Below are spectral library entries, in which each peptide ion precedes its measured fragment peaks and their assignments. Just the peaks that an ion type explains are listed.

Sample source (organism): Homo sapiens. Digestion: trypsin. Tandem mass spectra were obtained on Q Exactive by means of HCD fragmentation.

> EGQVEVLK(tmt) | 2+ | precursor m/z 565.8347
169.061 261 b(2)-H2O
186.087 396 int GQ
201.123 101 int VE-CO
211.108 36 int VE-H2O
229.118 173 int VE
230.170 483 intact tag
287.135 48 a(3)
297.119 782 b(3)-H2O
315.130 357 b(3)
376.275 952 y(1)
396.188 70 b(4)-H2O
414.198 49 b(4)
489.359 999 y(2)
588.428 605 y(3)
699.460 156 y(4)-H2O
717.471 610 y(4)
816.538 220 y(5)
Conf.: high, 99%

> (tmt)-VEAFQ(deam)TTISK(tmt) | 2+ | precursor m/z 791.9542
120.081 211 immonium F
230.170 999 intact tag
301.243 137 a(1)
329.238 166 b(1)
376.275 306 y(1)
458.281 183 b(2)
463.307 172 y(2)
529.320 102 b(3)
576.391 88 y(3)
676.387 97 b(4)
677.437 62 y(4)
778.487 85 y(5)
805.428 128 b(5)
1007.527 64 b(7)
1254.674 54 y(9)
Conf.: high, 99%